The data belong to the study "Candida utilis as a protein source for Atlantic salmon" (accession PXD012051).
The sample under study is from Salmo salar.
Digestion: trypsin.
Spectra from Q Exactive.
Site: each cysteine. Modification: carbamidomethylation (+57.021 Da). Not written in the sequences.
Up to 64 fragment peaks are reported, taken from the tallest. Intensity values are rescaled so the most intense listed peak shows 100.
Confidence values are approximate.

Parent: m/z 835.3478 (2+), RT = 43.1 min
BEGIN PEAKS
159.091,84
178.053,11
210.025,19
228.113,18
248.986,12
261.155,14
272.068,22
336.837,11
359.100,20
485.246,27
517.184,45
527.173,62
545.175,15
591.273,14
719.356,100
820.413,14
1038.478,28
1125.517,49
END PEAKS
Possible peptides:
* CQ[-17.0265]SWSSMTPHSHNK, probability 0.75
* another sequence or form, probability 0.25
Assignments:
BEGIN PEAKS
159.091,84 immonium W
178.053,11 unknown
210.025,19 unknown
228.113,18 unknown
248.986,12 unknown
261.155,14 y(2)
272.068,22 b(2)
336.837,11 unknown
359.100,20 b(3)
485.246,27 y(4)
517.184,45 a(4)
527.173,62 b(4)-18
545.175,15 b(4)
591.273,14 unknown
719.356,100 y(6)
820.413,14 y(7)
1038.478,28 y(9)
1125.517,49 y(10)
END PEAKS